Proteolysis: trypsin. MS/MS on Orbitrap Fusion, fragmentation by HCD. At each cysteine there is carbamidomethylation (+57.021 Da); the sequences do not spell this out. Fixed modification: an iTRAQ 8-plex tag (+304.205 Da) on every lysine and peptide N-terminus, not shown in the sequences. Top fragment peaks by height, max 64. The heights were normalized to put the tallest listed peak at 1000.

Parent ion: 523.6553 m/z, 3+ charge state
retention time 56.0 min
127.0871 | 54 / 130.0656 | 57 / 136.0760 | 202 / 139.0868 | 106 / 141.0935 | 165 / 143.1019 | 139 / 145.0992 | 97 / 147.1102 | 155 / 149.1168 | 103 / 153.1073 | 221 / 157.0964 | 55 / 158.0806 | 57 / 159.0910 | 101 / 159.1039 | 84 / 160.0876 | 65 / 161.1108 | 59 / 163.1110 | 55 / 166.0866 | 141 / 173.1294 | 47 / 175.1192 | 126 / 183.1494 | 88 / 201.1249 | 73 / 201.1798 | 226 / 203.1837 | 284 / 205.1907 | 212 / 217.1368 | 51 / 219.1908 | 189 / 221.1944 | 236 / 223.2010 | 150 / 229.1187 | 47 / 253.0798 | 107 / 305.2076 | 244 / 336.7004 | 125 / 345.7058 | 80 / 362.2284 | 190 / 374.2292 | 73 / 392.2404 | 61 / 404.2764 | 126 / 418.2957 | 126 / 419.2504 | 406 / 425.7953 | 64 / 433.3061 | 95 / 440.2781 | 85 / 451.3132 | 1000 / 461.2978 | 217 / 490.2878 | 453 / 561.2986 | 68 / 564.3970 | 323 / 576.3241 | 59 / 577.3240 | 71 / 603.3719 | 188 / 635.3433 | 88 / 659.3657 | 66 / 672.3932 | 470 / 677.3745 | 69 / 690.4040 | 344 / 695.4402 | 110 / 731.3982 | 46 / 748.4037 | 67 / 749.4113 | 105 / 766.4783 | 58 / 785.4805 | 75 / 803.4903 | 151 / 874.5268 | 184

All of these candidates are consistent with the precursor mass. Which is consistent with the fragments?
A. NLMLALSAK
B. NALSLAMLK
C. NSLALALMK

Answer B: NALSLAMLK. How many b and y ions match? 2 for A, 11 for B and 8 for C.

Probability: 0.99
Assignments: 451.3132 = y1, 564.3970 = y2, 695.4402 = y3, 766.4783 = y4, 440.2781 = y5++, 419.2504 = b1, 490.2878 = b2, 603.3719 = b3, 690.4040 = b4, 803.4903 = b5, 874.5268 = b6, 433.3061 = y1-H2O, 672.3932 = b4-H2O, 785.4805 = b5-H2O, 305.2076 = cleaved tag